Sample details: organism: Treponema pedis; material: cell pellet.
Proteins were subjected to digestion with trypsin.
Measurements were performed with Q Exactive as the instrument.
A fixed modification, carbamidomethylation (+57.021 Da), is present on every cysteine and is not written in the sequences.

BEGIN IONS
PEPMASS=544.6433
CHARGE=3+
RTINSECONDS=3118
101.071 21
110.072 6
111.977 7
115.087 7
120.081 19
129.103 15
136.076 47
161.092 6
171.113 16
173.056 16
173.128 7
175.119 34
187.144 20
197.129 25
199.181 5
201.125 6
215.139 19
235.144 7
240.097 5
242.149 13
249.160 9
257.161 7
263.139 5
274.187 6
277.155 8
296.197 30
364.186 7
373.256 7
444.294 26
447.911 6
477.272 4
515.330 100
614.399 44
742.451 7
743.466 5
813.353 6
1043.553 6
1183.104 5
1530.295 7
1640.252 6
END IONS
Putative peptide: ITVYLGDQQVAAVVR (secure, 99%)
Monoisotopic mass: 1630.9043 Da
Intensity explained: 82%
Cleavages seen: 9 of 14
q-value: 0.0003
Protein: V-type ATP synthase subunit D (atpD, S6A4A5)
Position in protein: 172-186
Residues whose order the peaks leave open: I1-T2, V3-Y4, L5-Q8
Peak identities: 515.330 y5; 136.076 Imm-Y; 614.399 y6; 175.119 y1; 296.197 b3-18; 444.294 y4; 197.129 b2-18; 101.071 Imm-Q; 187.144 a2; 215.139 b2; 173.056 internal GD; 171.113 internal LG; 242.149 internal VAA; 249.160 internal YL-28; 277.155 internal YL; 257.161 y2-17; 373.256 y3; 742.451 y7; 235.144 internal VY-28; 173.128 internal TV-28; 364.186 internal TVY; 201.125 internal TV; 274.187 y2; 263.139 internal VY; 477.272 b4